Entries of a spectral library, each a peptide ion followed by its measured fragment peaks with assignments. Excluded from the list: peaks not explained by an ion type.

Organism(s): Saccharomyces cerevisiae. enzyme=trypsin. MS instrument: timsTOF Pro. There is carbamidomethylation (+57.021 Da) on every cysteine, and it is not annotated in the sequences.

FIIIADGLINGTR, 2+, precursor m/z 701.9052
227.174;11% = internal-II,
233.163;66% = a2,
261.159;44% = b2,
374.243;57% = b3,
447.228;10% = y4,
487.322;18% = b4,
515.292;6% = y10^2,
558.361;10% = b5,
560.318;14% = y5,
571.831;11% = y11^2,
656.362;3% = y6-17,
673.399;13% = b6,
693.396;3% = precursor-17^2,
730.418;56% = b7,
843.492;4% = b8,
845.448;65% = y8,
916.483;100% = y9,
1029.566;54% = y10,
1142.656;20% = y11
Assignment confidence: confident, 99%

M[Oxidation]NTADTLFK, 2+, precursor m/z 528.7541
245.061;13% = b2-17,
262.086;20% = b2,
294.179;9% = y2,
363.133;14% = b3,
406.169;8% = a4,
434.167;12% = b4,
508.309;33% = y4,
519.748;18% = precursor-18^2,
520.243;40% = precursor-17^2,
623.332;27% = y5,
633.224;8% = b6-17,
694.375;100% = y6,
777.410;23% = y7-18,
795.419;75% = y7,
892.444;9% = y8-17,
909.464;16% = y8,
910.465;18% = y8 M+1
Assignment confidence: confident, 99%

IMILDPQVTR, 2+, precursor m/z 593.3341
217.134;10% = a2,
227.173;2% = internal-IL,
245.130;12% = b2,
358.213;13% = b3,
443.300;2% = a4,
471.301;3% = b4,
473.243;4% = internal-MILD,
503.286;2% = y4,
536.795;7% = y9^2,
583.318;14% = y5-17,
600.344;100% = y5,
715.372;47% = y6,
828.454;59% = y7,
941.538;46% = y8,
1072.575;3% = y9
Assignment confidence: confident, 99%